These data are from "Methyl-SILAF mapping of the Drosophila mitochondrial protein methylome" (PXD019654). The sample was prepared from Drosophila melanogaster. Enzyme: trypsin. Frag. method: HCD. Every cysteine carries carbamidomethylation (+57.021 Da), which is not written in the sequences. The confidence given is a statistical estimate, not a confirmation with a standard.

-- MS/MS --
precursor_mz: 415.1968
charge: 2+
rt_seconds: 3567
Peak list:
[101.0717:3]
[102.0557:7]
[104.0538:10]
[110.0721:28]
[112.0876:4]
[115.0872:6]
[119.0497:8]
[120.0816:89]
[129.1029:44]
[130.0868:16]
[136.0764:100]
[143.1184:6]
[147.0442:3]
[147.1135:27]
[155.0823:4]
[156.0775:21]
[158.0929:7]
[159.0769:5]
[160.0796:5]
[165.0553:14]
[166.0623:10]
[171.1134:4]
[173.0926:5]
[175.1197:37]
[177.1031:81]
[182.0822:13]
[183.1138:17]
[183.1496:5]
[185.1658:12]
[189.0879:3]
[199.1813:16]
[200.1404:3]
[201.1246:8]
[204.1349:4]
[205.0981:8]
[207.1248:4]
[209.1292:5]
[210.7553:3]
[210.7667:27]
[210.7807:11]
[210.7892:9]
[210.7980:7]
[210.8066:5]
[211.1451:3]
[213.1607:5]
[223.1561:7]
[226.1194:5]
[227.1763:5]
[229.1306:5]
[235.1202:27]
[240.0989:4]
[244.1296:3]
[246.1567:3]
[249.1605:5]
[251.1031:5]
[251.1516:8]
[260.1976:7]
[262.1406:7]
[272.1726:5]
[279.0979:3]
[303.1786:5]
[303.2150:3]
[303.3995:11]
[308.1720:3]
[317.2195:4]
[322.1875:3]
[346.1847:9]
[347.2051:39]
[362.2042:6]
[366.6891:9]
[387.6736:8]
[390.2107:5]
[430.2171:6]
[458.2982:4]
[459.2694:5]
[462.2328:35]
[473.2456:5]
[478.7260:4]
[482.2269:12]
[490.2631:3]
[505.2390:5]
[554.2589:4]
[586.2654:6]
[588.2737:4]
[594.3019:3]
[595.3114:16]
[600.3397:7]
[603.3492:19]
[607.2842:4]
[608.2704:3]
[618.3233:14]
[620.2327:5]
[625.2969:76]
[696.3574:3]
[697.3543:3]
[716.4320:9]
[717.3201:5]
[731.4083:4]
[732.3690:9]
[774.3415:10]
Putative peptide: GFYDTAR
Match confidence: confident
Molecular formula: C37H52N10O12
Backbone bonds with an ion: 5 of 6
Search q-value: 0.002
Species: Drosophila melanogaster
Specificity: one end was not made by the enzyme
Fragment ions: 112.09 immonium R-NH3, 120.08 immonium F, 136.08 immonium Y, 155.08 int. TA-H2O, 158.09 y1-NH3, 173.09 int. TA, 175.12 y1, 177.10 a2, 205.10 b2, 229.13 y2-NH3, 246.16 y2, 251.10 int. YD-CO, 279.10 int. YD, 347.21 y3, 462.23 y4, 607.28 y5-H2O, 608.27 y5-NH3, 625.30 y5